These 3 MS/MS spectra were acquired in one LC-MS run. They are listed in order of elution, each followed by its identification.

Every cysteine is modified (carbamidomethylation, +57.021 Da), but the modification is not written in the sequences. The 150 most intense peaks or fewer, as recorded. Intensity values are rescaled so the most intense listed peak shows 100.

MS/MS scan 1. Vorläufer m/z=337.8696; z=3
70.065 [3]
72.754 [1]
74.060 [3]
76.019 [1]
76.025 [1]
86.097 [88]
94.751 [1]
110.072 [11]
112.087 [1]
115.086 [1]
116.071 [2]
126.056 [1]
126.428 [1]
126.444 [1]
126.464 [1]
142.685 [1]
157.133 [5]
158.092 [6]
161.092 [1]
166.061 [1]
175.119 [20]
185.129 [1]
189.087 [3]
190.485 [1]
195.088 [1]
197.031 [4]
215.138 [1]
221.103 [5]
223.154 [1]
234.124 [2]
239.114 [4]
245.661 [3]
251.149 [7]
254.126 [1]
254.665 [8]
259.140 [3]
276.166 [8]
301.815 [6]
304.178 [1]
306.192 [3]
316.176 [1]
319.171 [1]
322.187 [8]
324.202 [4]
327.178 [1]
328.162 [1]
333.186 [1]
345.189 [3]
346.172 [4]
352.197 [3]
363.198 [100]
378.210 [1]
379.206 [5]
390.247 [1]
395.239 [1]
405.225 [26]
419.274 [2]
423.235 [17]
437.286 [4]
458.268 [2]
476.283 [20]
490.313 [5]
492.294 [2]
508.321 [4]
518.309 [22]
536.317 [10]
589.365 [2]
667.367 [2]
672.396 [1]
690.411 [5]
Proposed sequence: ALHTIISTR
Conf.: 99%
Alternative assignments: none in contention
Mods: none; Cleavages seen: 7 of 8; From protein: TATA-binding protein interacting (TIP20) domain-containing protein (SMACR_07972, A0A8S8ZMD9)
Ion assignments: 175.119 -> y1; 276.166 -> y2; 363.198 -> y3; 476.283 -> y4; 589.365 -> y5; 690.411 -> y6; 185.129 -> b2; 322.187 -> b3; 423.235 -> b4; 536.317 -> b5; 158.092 -> y1-NH3; 259.140 -> y2-NH3; 345.189 -> y3-H2O; 346.172 -> y3-NH3; 458.268 -> y4-H2O; 672.396 -> y6-H2O; 304.178 -> b3-H2O; 405.225 -> b4-H2O; 518.309 -> b5-H2O; 157.133 -> a2; 395.239 -> a4; 508.321 -> a5; 161.092 -> ST-CO internal; 189.087 -> ST internal; 215.138 -> TI internal; 221.103 -> HT-H2O internal; 223.154 -> LH-CO internal; 239.114 -> HT internal; 251.149 -> LH internal; 352.197 -> LHT internal; 74.060 -> imm. T; 86.097 -> imm. L/I; 110.072 -> imm. H; 112.087 -> imm. R-NH3

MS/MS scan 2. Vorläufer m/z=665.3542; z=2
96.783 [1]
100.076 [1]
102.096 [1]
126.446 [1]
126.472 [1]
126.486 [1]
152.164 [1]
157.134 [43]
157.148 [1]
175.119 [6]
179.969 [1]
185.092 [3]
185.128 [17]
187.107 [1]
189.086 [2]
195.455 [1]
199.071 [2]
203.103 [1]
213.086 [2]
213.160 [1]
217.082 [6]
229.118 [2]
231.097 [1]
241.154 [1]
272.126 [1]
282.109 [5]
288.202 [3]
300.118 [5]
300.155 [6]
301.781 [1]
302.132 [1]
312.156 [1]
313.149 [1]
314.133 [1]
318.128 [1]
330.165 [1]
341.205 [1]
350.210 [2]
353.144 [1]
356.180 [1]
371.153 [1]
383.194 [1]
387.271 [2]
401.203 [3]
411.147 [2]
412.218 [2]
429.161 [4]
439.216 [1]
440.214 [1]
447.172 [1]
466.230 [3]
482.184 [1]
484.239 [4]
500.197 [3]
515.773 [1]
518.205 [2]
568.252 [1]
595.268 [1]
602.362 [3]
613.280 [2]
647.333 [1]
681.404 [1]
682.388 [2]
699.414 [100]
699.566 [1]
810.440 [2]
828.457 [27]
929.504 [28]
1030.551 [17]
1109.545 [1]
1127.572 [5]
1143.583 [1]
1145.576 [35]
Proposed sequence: AIDTTEPSQVIR
Conf.: 99%
Alternative assignments: none in contention
Mods: none; Cleavages seen: 9 of 11; From protein: E3 ubiquitin-protein ligase PEP5 (SMACR_04158, A0A8S8ZQ59)
Ion assignments: 175.119 -> y1; 288.202 -> y2; 387.271 -> y3; 602.362 -> y5; 699.414 -> y6; 350.210 -> y6^2; 828.457 -> y7; 929.504 -> y8; 1030.551 -> y9; 1145.576 -> y10; 185.128 -> b2; 300.155 -> b3; 401.203 -> b4; 681.404 -> y6-H2O; 682.388 -> y6-NH3; 341.205 -> y6-H2O^2; 810.440 -> y7-H2O; 1127.572 -> y10-H2O; 383.194 -> b4-H2O; 484.239 -> b5-H2O; 613.280 -> b6-H2O; 157.134 -> a2; 185.092 -> PS internal; 189.086 -> DT-CO internal; 199.071 -> DT-H2O internal; 203.103 -> TT internal; 213.086 -> TE-H2O internal; 213.160 -> VI internal; 217.082 -> DT internal; 229.118 -> ID internal; 231.097 -> TE internal; 300.118 -> DTT-H2O internal; 312.156 -> IDT-H2O internal; 313.149 -> PSQ internal; 314.133 -> EPS internal; 318.128 -> DTT internal; 330.165 -> IDT internal; 412.218 -> PSQV internal; 447.172 -> DTTE internal

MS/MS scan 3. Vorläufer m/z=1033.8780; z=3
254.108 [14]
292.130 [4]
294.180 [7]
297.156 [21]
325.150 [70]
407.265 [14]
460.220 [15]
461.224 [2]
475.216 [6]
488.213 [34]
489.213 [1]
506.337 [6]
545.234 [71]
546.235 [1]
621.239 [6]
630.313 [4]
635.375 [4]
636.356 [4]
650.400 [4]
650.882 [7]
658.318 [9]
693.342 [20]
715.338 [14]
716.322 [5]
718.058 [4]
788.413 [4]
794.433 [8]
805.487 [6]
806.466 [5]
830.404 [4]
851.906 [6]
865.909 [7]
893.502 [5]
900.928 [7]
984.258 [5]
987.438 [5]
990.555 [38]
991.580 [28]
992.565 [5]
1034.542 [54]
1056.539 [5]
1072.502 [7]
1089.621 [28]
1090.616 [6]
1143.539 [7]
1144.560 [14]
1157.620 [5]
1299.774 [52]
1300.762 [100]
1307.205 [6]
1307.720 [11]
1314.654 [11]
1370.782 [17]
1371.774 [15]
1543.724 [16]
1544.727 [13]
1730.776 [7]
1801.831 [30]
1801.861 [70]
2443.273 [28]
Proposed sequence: [Gln->pyro-Glu]-QAAAYGIGVAAHHGGQAWAPLVGQAVEVLFK
Conf.: 99%
Alternative assignments: none in contention
Mods: cyclisation to pyroglutamate on the N-terminus; Cleavages seen: 14 of 30; From protein: Importin N-terminal domain-containing protein (SMACR_03526, A0A8S9A677)
Ion assignments: 294.180 -> y2; 407.265 -> y3; 506.337 -> y4; 635.375 -> y5; 805.487 -> y7; 990.555 -> y9; 1089.621 -> y10; 1299.774 -> y12; 325.150 -> b4; 488.213 -> b5; 545.234 -> b6; 658.318 -> b7; 715.338 -> b8; 1543.724 -> b17; 900.928 -> b19^2; 297.156 -> a4; 460.220 -> a5; 292.130 -> AYG internal; 461.224 -> a5 iso1; 489.213 -> b5 iso1; 546.235 -> b6 iso1; 1090.616 -> y10 iso1; 1544.727 -> b17 iso1

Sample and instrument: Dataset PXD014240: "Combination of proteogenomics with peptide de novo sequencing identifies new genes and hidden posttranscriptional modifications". Species: Sordaria macrospora. Recorded for this sample: strain: R19027 (wild type); genotype: wild type; genome: PRJNA391581; material: mycelium; time: 7 days; medium: BMM liquid medium; method: trypsin digestion, pH 8. Digest: trypsin.